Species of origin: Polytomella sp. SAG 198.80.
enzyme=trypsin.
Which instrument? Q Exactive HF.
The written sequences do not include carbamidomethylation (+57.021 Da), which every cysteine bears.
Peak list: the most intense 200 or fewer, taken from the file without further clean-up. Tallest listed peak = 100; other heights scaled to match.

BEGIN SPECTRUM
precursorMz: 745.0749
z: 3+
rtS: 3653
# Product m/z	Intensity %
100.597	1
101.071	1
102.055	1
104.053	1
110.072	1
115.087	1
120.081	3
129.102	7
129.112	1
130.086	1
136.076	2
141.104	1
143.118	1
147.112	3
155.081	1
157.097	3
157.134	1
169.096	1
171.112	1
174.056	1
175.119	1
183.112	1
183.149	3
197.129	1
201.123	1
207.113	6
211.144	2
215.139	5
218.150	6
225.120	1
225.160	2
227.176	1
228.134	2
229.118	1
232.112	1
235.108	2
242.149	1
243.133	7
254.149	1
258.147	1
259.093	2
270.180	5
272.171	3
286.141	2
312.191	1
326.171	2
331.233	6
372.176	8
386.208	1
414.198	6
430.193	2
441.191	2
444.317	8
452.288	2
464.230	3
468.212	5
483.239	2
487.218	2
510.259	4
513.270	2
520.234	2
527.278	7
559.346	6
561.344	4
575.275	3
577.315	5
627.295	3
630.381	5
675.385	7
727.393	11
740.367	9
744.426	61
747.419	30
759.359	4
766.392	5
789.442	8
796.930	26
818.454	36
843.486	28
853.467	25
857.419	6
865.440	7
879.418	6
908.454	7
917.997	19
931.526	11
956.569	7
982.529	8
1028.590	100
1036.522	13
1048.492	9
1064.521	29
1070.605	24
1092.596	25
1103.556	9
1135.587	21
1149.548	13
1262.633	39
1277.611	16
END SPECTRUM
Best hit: unknown
Neutral mass: 2232.203 Da